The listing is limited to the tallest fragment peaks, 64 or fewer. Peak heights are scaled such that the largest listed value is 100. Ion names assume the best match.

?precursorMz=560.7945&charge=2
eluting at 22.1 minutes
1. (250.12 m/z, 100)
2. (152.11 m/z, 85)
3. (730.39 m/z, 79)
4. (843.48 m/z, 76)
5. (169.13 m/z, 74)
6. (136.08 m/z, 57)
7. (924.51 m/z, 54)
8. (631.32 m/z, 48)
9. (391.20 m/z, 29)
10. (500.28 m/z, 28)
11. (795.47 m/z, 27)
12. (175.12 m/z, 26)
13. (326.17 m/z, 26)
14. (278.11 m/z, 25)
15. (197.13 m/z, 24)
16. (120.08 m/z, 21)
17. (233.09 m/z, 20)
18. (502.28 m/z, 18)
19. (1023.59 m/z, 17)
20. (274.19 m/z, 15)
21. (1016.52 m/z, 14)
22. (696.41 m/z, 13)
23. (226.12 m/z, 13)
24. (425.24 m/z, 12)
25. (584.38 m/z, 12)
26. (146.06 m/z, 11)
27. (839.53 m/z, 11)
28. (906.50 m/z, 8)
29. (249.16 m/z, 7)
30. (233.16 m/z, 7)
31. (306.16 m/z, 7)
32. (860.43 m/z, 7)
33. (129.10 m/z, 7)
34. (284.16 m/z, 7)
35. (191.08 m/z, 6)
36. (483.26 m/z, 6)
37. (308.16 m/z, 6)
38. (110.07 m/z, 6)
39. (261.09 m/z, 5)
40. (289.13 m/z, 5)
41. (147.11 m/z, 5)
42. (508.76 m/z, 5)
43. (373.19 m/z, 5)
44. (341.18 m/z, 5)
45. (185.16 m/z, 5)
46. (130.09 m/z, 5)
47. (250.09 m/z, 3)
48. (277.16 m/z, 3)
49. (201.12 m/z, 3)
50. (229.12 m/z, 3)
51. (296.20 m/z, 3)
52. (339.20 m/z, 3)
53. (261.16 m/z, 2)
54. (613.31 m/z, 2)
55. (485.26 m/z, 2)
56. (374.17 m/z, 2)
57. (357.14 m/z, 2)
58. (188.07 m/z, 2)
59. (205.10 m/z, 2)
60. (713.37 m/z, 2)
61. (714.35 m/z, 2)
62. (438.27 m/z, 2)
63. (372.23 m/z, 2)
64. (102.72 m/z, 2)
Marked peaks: 175.12 (y1 +R) | 306.16 (y2 +M) | 502.28 (y3 +K(cr)) | 631.32 (y4 +E) | 730.39 (y5 +V) | 843.48 (y6 +L) | 278.11 (b2 +NY) | 391.20 (b3 +L) | 289.13 (y2-NH3) | 485.26 (y3-NH3) | 613.31 (y4-H2O) | 713.37 (y5-NH3) | 261.09 (b2-NH3) | 373.19 (b3-H2O) | 374.17 (b3-NH3) | 250.12 (a2) | 201.12 (internal VE-CO) | 229.12 (internal VE) | 249.16 (internal YL-CO) | 277.16 (internal YL) | 308.16 (internal EK(cr)-H2O) | 326.17 (internal EK(cr)) | 425.24 (internal VEK(cr)) | 136.08 (imm. Y)
ID: NYLVEK(cr)MR (secure, 99%)
Monoisotopic mass: 1119.5747 Da
Explained intensity: 50%
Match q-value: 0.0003
Source protein: Fumarate hydratase class I, aerobic (fumA, Q8X4P8)
Precursor neutral mass: 1119.574 Da
Order not shown by the fragments: N1-Y2

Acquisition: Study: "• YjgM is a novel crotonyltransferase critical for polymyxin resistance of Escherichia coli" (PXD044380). Taxon: Escherichia coli. Sample details: material: whole-cell protein; genotype: wild type; extract: crotonyl-lysine peptide enrichment. Proteolysis was carried out with trypsin. Spectra were acquired by HCD fragmentation; the instrument was Q Exactive.